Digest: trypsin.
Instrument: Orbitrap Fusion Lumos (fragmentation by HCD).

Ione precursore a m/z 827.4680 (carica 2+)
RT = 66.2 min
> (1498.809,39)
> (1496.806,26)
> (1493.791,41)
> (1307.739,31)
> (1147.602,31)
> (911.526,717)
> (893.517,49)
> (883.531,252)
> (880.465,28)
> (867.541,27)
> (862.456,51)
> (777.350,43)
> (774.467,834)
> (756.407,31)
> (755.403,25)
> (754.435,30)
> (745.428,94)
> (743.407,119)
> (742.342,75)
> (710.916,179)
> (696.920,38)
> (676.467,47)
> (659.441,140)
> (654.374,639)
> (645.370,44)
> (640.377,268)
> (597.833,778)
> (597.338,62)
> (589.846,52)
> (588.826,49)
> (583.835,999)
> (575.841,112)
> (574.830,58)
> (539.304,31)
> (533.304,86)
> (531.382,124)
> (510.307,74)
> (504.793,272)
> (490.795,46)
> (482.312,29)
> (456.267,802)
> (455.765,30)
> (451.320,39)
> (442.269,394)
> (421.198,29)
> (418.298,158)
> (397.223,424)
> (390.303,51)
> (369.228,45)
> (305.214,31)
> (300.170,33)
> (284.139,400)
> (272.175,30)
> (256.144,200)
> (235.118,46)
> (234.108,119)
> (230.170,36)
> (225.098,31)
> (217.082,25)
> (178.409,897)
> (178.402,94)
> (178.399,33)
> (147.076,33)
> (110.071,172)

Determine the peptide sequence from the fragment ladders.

Since the precursor at m/z 827.4680 has charge 2+, its neutral mass is 1652.921 Da.

y series read C-terminus first; origin at water plus a proton (19.018):
y1 147.076: +128.058 = Q
y2 234.108: +87.032 = S
y? 743.407: +509.299 = residues left unassigned
y? 880.465: +137.058 = H
Last y ion to whole peptide (MH+): 773.46 = residues left unassigned

b ions, from the N-terminus, starting at a proton (1.007):
b1 418.298: +417.291 = L/I with the terminal +304.21
b2 531.382: +113.084 = L/I
b3 659.441: +128.059 = Q
b4 774.467: +115.026 = D
b5 911.526: +137.059 = H
b? 1307.739: +396.213 = residues left unassigned
Last b -> MH+ - H2O (whole peptide): 328.18 = residues left unassigned

The complement of y 234.108 lies 113.09 from b 1307.739: L/I

Result: (tmtpro)-LLQDH[396.213]LSQ, incomplete where a mass is shown. Each L may be isoleucine.

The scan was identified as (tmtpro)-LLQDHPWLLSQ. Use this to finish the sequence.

396.213 = PWL (calculated 396.216)
Its calculated mass is 1652.921 Da, and the precursor gives 1652.921.

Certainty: very strong
Ion assignments: imm. H 110.071, y1+ 147.076, y2-NH3+ 217.082, y2+ 234.108, int HP 235.118, int PW-CO 256.144, int WL-CO 272.175, int PW 284.139, int WL 300.170, cleaved tag 305.214, a1+ 390.303, int PWL 397.223, b1+ 418.298, int HPW 421.198, y4-H2O+ 442.269, b5++ 456.267, b6++ 504.793, int PWLL 510.307, b2+ 531.382, b7-H2O++ 588.826, int PWLLS 597.338, b7++ 597.833, b8-H2O++ 645.370, b8++ 654.374, b3+ 659.441, b9++ 710.916, y6+ 743.407, b10-H2O++ 745.428, b10++ 754.435, b4+ 774.467, y7-H2O+ 862.456, y7+ 880.465, a5+ 883.531, b5-H2O+ 893.517, b5+ 911.526, b8+ 1307.739